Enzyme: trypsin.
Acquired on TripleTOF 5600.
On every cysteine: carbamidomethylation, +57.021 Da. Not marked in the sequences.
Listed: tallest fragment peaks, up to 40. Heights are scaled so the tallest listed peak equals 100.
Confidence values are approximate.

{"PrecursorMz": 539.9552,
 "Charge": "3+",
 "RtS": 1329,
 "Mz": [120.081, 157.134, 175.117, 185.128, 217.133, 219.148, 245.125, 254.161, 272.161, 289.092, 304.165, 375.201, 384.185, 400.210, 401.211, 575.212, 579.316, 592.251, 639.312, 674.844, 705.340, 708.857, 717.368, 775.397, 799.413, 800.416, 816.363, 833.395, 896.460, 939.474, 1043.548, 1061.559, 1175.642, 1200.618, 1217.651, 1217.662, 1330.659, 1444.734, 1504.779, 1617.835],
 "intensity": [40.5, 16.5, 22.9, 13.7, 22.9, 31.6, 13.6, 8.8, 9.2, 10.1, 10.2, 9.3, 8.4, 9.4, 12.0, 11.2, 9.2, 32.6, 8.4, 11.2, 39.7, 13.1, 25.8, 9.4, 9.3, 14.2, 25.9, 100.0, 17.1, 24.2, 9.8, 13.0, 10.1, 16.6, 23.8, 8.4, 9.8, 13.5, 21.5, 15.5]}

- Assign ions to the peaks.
  175.117 y1, 304.165 y2, 401.211 y3, 717.368 y11++, 1504.779 y12, 185.128 b2, 272.161 b3, 1061.559 b9, 1217.651 b10, 384.185 y3-NH3, 708.857 y11-NH3++, 1043.548 b9-H2O, 1200.618 b10-NH3, 157.134 a2, 120.081 immonium F

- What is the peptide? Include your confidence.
  - LASEPFPYRRPER, 99%

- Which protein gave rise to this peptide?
  Peptidase M60 domain-containing protein (A0A5F9CVN8), residues 7 to 19.